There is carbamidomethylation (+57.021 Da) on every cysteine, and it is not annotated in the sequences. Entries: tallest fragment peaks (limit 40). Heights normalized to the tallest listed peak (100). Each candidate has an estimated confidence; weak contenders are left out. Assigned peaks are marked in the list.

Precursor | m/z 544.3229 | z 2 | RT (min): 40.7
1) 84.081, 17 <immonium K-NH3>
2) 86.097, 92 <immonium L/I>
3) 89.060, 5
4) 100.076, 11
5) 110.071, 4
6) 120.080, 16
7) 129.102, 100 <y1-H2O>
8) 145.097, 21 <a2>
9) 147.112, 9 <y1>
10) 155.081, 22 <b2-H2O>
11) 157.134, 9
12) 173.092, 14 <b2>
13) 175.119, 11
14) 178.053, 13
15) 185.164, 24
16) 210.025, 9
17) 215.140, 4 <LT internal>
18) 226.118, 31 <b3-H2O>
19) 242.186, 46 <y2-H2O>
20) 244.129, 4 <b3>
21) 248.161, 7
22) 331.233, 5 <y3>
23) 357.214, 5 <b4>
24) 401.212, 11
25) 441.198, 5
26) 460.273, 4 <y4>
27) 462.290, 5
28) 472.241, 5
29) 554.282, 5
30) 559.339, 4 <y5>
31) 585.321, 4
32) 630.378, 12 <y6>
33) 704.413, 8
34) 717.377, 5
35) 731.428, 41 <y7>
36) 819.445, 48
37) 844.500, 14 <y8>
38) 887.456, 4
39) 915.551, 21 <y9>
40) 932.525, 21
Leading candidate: ATALTAVEALK (near certain, 99%)
Formula: C48H86N12O16; Share of listed intensity explained: 67%; Cleavages seen: 8 of 10; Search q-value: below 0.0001; Protein match: ER-bound oxygenase mpaB/mpaB'/Rubber oxygenase catalytic domain-containing protein (RAM_00115, A0A9R0U4C1); Organism: Amycolatopsis mediterranei; Order not shown by the fragments: A1-T2, A9-L10

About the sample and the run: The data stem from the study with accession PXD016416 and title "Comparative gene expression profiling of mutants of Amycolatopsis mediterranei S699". Species of origin: Amycolatopsis mediterranei S699. Experimental condition: material: cells. The protein sample was treated with trypsin for digestion. Instrument of acquisition: Q Exactive.